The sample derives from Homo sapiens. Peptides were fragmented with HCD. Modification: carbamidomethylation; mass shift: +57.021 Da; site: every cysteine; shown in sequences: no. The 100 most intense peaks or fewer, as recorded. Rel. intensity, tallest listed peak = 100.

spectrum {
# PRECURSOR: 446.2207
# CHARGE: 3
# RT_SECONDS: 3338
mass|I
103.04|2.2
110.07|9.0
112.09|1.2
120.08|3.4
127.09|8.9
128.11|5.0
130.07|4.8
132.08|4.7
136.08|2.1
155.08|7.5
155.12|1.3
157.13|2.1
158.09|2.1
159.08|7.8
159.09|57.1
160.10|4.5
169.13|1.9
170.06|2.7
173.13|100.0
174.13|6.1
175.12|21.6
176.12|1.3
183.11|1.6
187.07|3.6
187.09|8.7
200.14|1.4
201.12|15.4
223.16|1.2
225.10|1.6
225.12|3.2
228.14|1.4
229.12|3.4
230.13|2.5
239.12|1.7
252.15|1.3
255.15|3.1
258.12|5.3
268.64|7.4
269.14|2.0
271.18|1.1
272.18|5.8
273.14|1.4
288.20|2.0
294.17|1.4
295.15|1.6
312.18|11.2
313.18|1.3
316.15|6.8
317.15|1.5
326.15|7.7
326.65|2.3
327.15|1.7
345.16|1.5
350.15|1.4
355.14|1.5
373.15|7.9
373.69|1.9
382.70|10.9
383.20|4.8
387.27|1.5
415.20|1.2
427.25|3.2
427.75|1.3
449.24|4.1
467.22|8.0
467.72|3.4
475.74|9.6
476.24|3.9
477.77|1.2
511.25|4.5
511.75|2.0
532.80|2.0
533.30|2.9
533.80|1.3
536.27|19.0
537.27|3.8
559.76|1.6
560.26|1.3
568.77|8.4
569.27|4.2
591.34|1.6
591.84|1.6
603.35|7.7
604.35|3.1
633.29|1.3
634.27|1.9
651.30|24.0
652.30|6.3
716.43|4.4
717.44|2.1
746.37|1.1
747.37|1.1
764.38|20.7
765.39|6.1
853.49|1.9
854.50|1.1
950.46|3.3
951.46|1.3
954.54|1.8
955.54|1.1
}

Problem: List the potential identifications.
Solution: SLDAWLDSHHR - 99%

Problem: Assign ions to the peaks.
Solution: 175.12: y1 | 312.18: y2 | 449.24: y3 | 225.12: y3++ | 536.27: y4 | 268.64: y4++ | 651.30: y5 | 326.15: y5++ | 764.38: y6 | 382.70: y6++ | 950.46: y7 | 475.74: y7++ | 511.25: y8++ | 568.77: y9++ | 201.12: b2 | 316.15: b3 | 158.09: y1-NH3 | 294.17: y2-H2O | 295.15: y2-NH3 | 633.29: y5-H2O | 634.27: y5-NH3 | 317.15: y5-H2O++ | 746.37: y6-H2O | 373.69: y6-H2O++ | 467.22: y7-NH3++ | 559.76: y9-H2O++ | 183.11: b2-H2O | 173.13: a2 | 159.08: int DA-CO | 187.07: int DA | 225.10: int SH | 229.12: int LD | 230.13: int AW-CO | 258.12: int AW | 373.15: int DAW | 415.20: int WLD | 110.07: imm. H | 112.09: imm. R-NH3 | 159.09: imm. W | 160.10: imm. W isotope | 174.13: a2 isotope | 176.12: y1 isotope | 269.14: y4++ isotope | 313.18: y2 isotope | 326.65: y5++ isotope | 383.20: y6++ isotope | 467.72: y7-NH3++ isotope | 476.24: y7++ isotope | 511.75: y8++ isotope | 537.27: y4 isotope | 560.26: y9-H2O++ isotope | 569.27: y9++ isotope | 652.30: y5 isotope | 765.39: y6 isotope | 951.46: y7 isotope
Probably mixed in: GPVQTHISEVIR, 3+, precursor 445.92. Ions: 155.08: b2 | 288.20: y2 | 387.27: y3 | 603.35: y5 | 716.43: y6 | 853.49: y7 | 954.54: y8